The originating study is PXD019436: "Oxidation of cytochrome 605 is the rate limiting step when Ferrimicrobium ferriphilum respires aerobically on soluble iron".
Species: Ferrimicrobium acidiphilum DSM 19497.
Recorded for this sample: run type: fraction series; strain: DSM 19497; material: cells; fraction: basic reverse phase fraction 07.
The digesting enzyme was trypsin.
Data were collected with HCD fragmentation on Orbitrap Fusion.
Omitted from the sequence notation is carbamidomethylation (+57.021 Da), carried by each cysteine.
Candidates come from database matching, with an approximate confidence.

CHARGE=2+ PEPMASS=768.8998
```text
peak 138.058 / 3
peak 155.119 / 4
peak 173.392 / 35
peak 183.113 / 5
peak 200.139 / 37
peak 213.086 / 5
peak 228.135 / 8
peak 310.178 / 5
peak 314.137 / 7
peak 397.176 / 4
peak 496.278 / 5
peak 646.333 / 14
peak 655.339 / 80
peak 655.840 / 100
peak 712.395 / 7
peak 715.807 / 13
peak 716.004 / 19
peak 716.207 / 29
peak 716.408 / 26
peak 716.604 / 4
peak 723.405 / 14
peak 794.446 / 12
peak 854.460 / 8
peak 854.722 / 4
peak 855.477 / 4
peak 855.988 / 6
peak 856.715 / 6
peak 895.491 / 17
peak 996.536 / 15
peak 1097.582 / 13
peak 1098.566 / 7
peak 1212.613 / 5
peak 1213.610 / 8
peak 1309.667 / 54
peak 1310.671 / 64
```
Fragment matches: -
ID: unidentified